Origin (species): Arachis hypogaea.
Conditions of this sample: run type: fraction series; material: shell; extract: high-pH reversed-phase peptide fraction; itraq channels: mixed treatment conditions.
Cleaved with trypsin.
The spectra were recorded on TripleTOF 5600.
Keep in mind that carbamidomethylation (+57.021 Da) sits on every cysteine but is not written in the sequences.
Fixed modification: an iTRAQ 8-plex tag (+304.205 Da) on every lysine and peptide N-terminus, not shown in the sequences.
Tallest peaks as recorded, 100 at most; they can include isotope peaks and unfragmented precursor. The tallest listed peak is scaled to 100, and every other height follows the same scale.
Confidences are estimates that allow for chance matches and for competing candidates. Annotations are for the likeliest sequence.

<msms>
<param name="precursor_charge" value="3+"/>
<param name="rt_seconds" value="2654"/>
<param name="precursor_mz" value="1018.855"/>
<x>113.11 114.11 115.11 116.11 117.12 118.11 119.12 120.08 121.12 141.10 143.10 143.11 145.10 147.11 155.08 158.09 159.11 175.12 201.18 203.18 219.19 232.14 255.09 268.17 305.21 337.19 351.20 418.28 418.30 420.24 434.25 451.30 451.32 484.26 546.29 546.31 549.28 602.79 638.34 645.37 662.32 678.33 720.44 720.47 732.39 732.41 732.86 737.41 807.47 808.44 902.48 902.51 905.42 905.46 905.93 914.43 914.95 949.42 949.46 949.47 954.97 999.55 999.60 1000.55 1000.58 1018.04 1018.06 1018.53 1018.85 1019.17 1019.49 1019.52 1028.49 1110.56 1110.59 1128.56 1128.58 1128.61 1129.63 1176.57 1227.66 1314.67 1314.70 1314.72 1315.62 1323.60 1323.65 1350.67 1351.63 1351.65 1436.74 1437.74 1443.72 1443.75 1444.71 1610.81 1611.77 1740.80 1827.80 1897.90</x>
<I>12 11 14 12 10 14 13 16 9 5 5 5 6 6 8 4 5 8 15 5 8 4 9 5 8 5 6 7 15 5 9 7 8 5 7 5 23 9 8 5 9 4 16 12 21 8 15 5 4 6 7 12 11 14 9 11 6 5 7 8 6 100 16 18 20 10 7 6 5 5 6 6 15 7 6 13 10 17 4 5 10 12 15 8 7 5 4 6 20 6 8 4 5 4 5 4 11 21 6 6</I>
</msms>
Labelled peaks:
- 175.12: y1
- 232.14: y2
- 645.37: y6
- 732.39: y7
- 902.51: y9
- 999.55: y10
- 1128.61: y11
- 1227.66: y12
- 1314.70: y13
- 1443.75: y14
- 434.25: b1
- 549.28: b2
- 678.33: b3
- 949.46: b5
- 602.79: b8++
- 1351.65: b9
- 732.86: b10++
- 1611.77: b11
- 1740.80: b12
- 914.43: b13++
- 1028.49: b15++
- 158.09: y1-NH3
- 1110.59: y11-H2O
- 905.42: b13-H2O++
- 954.97: b14-H2O++
- 1323.65: a9
- 1018.85: p+++
- 305.21: tag ion
- 113.11: reporter
- 114.11: reporter
- 115.11: reporter
- 116.11: reporter
- 117.12: reporter
- 118.11: reporter
- 119.12: reporter
- 121.12: reporter
- 905.93: b13-H2O++ 13C
- 1000.55: y10 13C
Best hit: EDERDAPSFLFESVEPGLSVSNIGR (prob. 99%)
Modifications: only the fixed ones; Molecular formula: C126[13C]7H208N35[15N]O46; Monoisotopic mass: 3053.5249 Da; Share of listed intensity explained: 50%; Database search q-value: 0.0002; Measured neutral mass: 3053.543 Da; Order not fixed by the main ion series: R4-D5, A6-S8, G17-L18, V20-I23